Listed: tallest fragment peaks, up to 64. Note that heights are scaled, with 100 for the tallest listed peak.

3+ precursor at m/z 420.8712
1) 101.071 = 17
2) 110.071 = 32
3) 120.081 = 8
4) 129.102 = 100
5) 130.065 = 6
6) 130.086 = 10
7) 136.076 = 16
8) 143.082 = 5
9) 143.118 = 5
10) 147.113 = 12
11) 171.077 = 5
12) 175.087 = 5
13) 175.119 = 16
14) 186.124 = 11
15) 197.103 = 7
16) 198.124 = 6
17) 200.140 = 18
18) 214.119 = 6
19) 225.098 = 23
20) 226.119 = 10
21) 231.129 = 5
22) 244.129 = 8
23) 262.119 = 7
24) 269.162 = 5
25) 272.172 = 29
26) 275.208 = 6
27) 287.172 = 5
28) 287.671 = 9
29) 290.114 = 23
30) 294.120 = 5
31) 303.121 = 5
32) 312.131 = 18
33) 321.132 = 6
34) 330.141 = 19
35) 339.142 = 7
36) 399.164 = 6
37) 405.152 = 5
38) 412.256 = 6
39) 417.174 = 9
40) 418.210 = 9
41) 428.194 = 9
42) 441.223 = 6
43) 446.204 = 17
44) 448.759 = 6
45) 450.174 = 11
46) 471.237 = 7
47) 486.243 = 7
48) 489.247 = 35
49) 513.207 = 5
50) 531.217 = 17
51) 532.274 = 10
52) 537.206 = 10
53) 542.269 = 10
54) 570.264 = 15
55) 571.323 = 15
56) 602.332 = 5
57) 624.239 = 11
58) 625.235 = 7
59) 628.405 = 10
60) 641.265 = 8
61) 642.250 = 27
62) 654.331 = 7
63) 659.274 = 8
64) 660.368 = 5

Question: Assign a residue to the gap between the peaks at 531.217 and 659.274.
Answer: The match is glutamine (Q): gap 128.057, residue mass 128.059.

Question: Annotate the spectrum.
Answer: 330.14 = y3, 417.17 = y4, 531.22 = y5, 659.27 = y6, 200.14 = b2, 287.17 = b3, 489.25 = b4, 602.33 = b5, 312.13 = y3-H2O, 399.16 = y4-H2O, 513.21 = y5-H2O, 641.27 = y6-H2O, 642.25 = y6-NH3, 321.13 = y6-H2O(2+), 269.16 = b3-H2O, 471.24 = b4-H2O, 339.14 = internal-NSH, 418.21 = internal-KSW[Oxidation], 101.07 = imm Q, 110.07 = imm H

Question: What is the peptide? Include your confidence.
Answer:
- AKSW[Oxidation]IQNSHSS 0.99

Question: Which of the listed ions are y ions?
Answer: y3, y4, y5 and y6.

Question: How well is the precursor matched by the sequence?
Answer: +1.8 ppm, based on a calculated m/z of 420.8704.